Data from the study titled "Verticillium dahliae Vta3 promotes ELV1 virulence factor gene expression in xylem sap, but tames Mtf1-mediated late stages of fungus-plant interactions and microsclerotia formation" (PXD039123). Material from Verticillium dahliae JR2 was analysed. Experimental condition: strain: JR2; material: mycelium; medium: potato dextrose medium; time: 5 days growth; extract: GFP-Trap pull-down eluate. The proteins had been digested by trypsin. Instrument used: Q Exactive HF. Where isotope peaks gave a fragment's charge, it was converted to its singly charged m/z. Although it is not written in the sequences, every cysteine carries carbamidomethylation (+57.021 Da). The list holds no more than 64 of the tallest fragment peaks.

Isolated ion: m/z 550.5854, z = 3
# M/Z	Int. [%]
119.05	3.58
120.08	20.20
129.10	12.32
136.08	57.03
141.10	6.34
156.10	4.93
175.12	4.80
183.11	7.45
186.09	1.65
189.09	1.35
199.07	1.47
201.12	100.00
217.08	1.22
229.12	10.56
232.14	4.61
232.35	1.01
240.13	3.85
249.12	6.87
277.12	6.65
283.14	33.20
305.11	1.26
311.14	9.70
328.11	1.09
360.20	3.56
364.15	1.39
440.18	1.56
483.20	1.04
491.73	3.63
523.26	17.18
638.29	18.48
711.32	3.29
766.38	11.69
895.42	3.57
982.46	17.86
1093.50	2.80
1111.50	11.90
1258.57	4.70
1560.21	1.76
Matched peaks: 175.12 y1, 232.14 y2, 360.20 y3, 523.26 y4, 638.29 y5, 766.38 y6, 895.42 y7, 982.46 y8, 491.73 y8++, 1111.50 y9, 1258.57 y10, 711.32 y11++, 229.12 b2, 311.14 y5-NH3++, 1093.50 y9-H2O, 201.12 a2, 249.12 internal-FE-CO, 277.12 internal-FE, 364.15 internal-FES, 440.18 internal-YFE, 120.08 imm F, 136.08 imm Y
Putative peptide: DLYFESEKDYQGR
Confidence: 99%
PTMs: none | Precursor error: -1.5 ppm | Residues the ladder does not order: D1-L2